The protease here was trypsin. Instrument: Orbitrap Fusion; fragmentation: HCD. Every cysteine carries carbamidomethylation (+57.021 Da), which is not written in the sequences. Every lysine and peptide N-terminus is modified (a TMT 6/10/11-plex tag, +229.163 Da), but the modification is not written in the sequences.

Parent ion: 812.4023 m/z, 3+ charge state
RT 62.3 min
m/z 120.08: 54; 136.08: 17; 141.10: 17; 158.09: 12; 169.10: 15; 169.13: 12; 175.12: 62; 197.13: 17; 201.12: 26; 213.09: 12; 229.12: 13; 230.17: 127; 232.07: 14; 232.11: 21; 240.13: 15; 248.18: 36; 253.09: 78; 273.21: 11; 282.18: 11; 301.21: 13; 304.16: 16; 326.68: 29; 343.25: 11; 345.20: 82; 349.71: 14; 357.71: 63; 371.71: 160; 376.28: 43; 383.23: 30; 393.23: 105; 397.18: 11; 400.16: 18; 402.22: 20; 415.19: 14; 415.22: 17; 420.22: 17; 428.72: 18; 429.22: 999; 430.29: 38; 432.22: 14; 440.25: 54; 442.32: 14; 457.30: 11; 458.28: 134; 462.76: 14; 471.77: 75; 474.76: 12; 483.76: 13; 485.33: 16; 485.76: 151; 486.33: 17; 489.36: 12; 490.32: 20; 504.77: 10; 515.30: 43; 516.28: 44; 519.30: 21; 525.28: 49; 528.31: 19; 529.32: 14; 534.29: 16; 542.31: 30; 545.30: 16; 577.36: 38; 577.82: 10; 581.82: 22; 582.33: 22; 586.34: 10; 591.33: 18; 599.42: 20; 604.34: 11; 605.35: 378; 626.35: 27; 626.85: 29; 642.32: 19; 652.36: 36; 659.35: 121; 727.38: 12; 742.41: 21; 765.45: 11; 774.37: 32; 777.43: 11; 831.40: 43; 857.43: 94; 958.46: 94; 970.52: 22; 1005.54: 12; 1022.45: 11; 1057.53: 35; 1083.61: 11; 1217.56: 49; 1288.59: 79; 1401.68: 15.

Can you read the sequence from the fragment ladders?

The precursor is at m/z 812.4023, its charge is 3+, and its neutral mass is 2434.185 Da.

y ions in order from the C-terminus, measured from water plus a proton (19.018):
y1 175.12: +156.10 = R
y2 304.16: +129.04 = E
y3 432.22: +128.06 = Q
y4 545.30: +113.08 = L/I
y5 659.35: +114.05 = N
y6 774.37: +115.02 = D
y8 1022.45: +248.08 = tentatively M(+15.99) + T, order unknown
Gap between the last y ion and the whole peptide (MH+): 1412.74 = a gap (residues unknown)

For the b series, read from the N-terminus and start from a proton (1.007):
b1 345.20: +344.19 = D with the terminal +229.16
b2 458.28: +113.08 = L/I
b3 605.35: +147.07 = F
b4 742.41: +137.06 = H
b5 857.43: +115.02 = D
b6 970.52: +113.09 = L/I
b7 1083.61: +113.09 = L/I

b 1083.61 plus y 1022.45 differs from the neutral mass plus two protons by 330.14 = a gap (residues unknown)

What the steps support is DLFHDLL{330.14}{248.08}DNLQER; they leave the rest open. I and L are not distinguished.

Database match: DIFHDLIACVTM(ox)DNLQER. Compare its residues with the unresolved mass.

Gap 330.14 -> AC(cam)V (330.136)
Gap 248.08 -> TM(ox) (248.083)
Its calculated mass is 2434.182 Da, and the precursor gives 2434.185.

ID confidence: confident
Annotated peaks:
- immonium F, 120.08
- y1-NH3, 158.09
- y1, 175.12
- int. VT, 201.12
- int. DL, 229.12
- tag ion, 230.17
- int. AC, 232.07
- int. HD, 253.09
- y2, 304.16
- b1, 345.20
- b4++, 371.71
- int. FHD, 400.16
- y3-NH3, 415.19
- b5-H2O++, 420.22
- b5++, 429.22
- a2, 430.29
- y3, 432.22
- b2, 458.28
- b6++, 485.76
- b7++, 542.31
- y4, 545.30
- a3, 577.36
- b8++, 577.82
- b3, 605.35
- y5-NH3, 642.32
- y5, 659.35
- b4, 742.41
- y6, 774.37
- b5, 857.43
- y8-CH4SO, 958.46
- b6, 970.52
- y8, 1022.45
- y9-CH4SO, 1057.53
- b7, 1083.61
- y10-CH4SO, 1217.56
- y11-CH4SO, 1288.59
- y12-CH4SO, 1401.68